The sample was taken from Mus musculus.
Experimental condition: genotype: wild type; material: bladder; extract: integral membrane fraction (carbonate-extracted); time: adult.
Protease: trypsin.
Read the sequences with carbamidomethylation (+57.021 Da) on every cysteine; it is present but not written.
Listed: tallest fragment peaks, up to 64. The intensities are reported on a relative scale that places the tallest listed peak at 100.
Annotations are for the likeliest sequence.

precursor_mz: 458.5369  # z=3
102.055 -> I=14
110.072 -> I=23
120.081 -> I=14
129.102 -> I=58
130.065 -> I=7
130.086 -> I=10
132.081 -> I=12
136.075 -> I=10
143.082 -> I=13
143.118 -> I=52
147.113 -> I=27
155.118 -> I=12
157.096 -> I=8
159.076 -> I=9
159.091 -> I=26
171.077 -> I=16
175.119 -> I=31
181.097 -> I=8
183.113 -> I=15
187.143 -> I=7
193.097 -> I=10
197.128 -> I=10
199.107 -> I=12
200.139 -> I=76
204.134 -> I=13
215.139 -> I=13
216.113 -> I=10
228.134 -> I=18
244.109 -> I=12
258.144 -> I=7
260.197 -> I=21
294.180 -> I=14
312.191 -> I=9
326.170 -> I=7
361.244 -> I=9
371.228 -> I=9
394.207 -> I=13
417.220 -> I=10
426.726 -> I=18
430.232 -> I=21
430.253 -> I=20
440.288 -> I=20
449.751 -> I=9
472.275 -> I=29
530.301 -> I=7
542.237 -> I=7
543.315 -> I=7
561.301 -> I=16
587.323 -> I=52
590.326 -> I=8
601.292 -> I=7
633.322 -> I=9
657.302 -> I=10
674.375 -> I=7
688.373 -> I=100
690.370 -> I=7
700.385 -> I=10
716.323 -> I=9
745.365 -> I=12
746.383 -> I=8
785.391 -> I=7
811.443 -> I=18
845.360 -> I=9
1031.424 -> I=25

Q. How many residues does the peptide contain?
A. 12 amino acid residues.

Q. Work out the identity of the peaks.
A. 147.113 -> y1+ +K, 601.292 -> y5+, 716.323 -> y6+ +D, 845.360 -> y7+ +E, 1031.424 -> y9+ +GE, 157.096 -> b2+ +VG, 130.086 -> y1-NH3+, 129.102 -> a2+, 102.055 -> Imm-E, 110.072 -> Imm-H, 159.091 -> Imm-W

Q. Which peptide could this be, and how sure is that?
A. VGWGEEDSEHTK
Estimated confidence: 99%

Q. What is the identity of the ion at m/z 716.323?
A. It is y6+ at m/z 716.323: the last 6 residues (DSEHTK), charge 1+.

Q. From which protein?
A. Synemin (Synm, Q70IV5), residues 1285 to 1296.

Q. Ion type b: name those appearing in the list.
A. b2.